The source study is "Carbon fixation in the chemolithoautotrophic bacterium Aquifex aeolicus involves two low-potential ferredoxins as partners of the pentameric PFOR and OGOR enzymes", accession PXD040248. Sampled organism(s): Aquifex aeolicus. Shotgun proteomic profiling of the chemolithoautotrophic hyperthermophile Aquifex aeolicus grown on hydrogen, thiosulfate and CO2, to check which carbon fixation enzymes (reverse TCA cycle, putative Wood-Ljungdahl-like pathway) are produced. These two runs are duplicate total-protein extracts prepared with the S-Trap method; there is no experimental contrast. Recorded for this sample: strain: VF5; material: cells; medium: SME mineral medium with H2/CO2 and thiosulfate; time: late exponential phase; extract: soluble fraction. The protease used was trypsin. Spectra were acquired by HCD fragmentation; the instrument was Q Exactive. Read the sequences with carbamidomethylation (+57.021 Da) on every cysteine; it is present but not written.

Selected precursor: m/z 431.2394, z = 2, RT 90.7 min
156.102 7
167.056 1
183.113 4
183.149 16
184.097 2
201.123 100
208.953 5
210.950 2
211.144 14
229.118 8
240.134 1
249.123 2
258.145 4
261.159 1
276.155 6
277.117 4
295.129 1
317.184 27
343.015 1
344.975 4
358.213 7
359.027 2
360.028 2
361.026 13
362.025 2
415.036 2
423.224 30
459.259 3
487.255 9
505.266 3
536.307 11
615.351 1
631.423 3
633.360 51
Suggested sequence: DIPIFEK, probability 95%
PTMs: none | Chemical formula: C41H64N8O12 | Calculated monoisotopic mass: 860.4644 Da | Precursor mass error: -0.1 ppm | Share of listed intensity explained: 83% | Bonds covered: 4 of 6 | Taxon: Aquifex aeolicus
Annotated peaks:
| m/z | ion |
|---|---|
| 183.149 | IP-CO internal |
| 201.123 | a2 |
| 211.144 | IP internal |
| 229.118 | b2 |
| 249.123 | FE-CO internal |
| 258.145 | y2-H2O |
| 261.159 | IF internal |
| 276.155 | y2 |
| 277.117 | FE internal |
| 317.184 | y5²⁺ |
| 358.213 | PIF internal |
| 423.224 | y3 |
| 487.255 | PIFE internal |
| 536.307 | y4 |
| 615.351 | y5-H2O |
| 633.360 | y5 |